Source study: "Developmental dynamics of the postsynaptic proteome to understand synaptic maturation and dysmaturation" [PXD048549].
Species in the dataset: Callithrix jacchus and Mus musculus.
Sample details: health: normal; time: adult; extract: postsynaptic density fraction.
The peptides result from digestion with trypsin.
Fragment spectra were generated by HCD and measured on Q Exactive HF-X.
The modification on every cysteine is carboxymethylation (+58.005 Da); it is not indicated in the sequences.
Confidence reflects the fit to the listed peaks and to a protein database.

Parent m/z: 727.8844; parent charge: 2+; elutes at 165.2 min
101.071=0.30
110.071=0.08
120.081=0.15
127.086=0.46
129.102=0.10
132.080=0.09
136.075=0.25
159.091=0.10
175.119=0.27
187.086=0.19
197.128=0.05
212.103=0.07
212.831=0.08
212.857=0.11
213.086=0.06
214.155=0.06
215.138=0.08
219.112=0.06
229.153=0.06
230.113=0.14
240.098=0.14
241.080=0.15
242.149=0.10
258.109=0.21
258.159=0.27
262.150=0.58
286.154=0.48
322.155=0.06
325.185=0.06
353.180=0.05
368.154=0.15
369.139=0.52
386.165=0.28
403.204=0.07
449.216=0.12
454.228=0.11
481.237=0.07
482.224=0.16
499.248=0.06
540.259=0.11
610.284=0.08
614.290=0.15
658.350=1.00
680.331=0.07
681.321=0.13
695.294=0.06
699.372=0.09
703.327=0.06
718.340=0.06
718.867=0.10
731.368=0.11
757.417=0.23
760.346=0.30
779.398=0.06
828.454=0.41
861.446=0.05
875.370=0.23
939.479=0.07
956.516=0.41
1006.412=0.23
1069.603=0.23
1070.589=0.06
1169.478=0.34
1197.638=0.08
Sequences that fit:
  QEQIQAVPLADSR, 99%
Chemical formula: C61H103N19O22 | Calculated mass: 1453.7525 Da | Backbone bonds with an ion: 8 of 12 | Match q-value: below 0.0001 | Source protein: Plectin (PLEC, A0A5F4WBT7) | Protein positions: 1235-1247 | Species: Callithrix jacchus | Observed mass: 1453.754 Da
Assigned peaks:
101.071=0.30 (a1)
110.071=0.08 (n/a)
120.081=0.15 (n/a)
127.086=0.46 (n/a)
129.102=0.10 (n/a)
132.080=0.09 (n/a)
136.075=0.25 (n/a)
159.091=0.10 (n/a)
175.119=0.27 (y1)
187.086=0.19 (n/a)
197.128=0.05 (internal-VP)
212.103=0.07 (n/a)
212.831=0.08 (n/a)
212.857=0.11 (n/a)
213.086=0.06 (n/a)
214.155=0.06 (internal-QI-CO)
215.138=0.08 (n/a)
219.112=0.06 (n/a)
229.153=0.06 (n/a)
230.113=0.14 (a2)
240.098=0.14 (b2-H2O)
241.080=0.15 (b2-NH3)
242.149=0.10 (internal-QI)
258.109=0.21 (b2)
258.159=0.27 (n/a)
262.150=0.58 (y2)
286.154=0.48 (n/a)
322.155=0.06 (n/a)
325.185=0.06 (n/a)
353.180=0.05 (n/a)
368.154=0.15 (b3-H2O)
369.139=0.52 (b3-NH3)
386.165=0.28 (b3)
403.204=0.07 (n/a)
449.216=0.12 (n/a)
454.228=0.11 (n/a)
481.237=0.07 (b4-H2O)
482.224=0.16 (b4-NH3)
499.248=0.06 (b4)
540.259=0.11 (n/a)
610.284=0.08 (b5-NH3)
614.290=0.15 (n/a)
658.350=1.00 (y6)
680.331=0.07 (b6-H2O)
681.321=0.13 (b6-NH3)
695.294=0.06 (n/a)
699.372=0.09 (n/a)
703.327=0.06 (n/a)
718.340=0.06 (n/a)
718.867=0.10 (precursor-H2O++)
731.368=0.11 (n/a)
757.417=0.23 (y7)
760.346=0.30 (n/a)
779.398=0.06 (b7-H2O)
828.454=0.41 (y8)
861.446=0.05 (n/a)
875.370=0.23 (n/a)
939.479=0.07 (y9-NH3)
956.516=0.41 (y9)
1006.412=0.23 (n/a)
1069.603=0.23 (y10)
1070.589=0.06 (n/a)
1169.478=0.34 (n/a)
1197.638=0.08 (n/a)
Probably co-isolated: VWYMDGYHNNR (2+, m/z 727.82): 286.154 (b2) | 403.204 (y3) | 449.216 (b3) | 540.259 (y4) | 703.327 (y5) | 760.346 (y6) | 875.370 (y7) | 1006.412 (y8) | 1169.478 (y9)